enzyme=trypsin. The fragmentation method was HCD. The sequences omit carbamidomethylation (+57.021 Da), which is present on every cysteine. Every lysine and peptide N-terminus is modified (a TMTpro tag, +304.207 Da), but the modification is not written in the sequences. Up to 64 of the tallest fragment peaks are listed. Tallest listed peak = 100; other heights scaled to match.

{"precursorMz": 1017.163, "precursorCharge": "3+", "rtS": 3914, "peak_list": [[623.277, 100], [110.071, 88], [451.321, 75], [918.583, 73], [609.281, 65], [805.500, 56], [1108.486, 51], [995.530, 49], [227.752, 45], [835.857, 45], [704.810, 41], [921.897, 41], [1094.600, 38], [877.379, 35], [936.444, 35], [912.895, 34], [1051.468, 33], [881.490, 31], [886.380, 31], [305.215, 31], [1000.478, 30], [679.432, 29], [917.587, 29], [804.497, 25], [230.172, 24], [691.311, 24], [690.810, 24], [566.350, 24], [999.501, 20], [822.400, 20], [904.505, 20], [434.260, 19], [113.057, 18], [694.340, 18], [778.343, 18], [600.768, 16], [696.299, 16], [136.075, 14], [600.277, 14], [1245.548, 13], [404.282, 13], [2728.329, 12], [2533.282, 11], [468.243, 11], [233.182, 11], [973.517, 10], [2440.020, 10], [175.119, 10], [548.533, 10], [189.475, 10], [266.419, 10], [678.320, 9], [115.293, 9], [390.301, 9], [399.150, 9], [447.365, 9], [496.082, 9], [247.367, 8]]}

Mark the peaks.
451.321 = y1 +K, 566.350 = y2 +D, 679.432 = y3 +L, 881.490 = y5 +SD, 995.530 = y6 +N, 1094.600 = y7 +V, 434.260 = b1 +E, 694.340 = b3 +ME, 822.400 = b4 +Q, 936.444 = b5 +N, 1051.468 = b6 +N(deam), 1108.486 = b7 +G, 1245.548 = b8 +H, 623.277 = b8++, 704.810 = b9++ +Y, 778.343 = b10++ +F, 835.857 = b11++ +D, 886.380 = b12++ +T, 921.897 = b13++ +A, 696.299 = b9-NH3++, 877.379 = b12-H2O++, 912.895 = b13-H2O++, 110.071 = immonium H, 136.075 = immonium Y, 305.215 = whole tag

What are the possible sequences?
EMEQNN(deam)GHYFDTAIVNSDLDK
Certainty: almost certain, 98%
Alternative assignments: none

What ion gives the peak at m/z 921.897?
That's b13++ at m/z 921.897, in other words the first 13 residues (EMEQNNGHYFDTA), charge 2+.

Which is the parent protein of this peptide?
Protein PALS1 (PALS1, Q8N3R9), residues 630 to 650.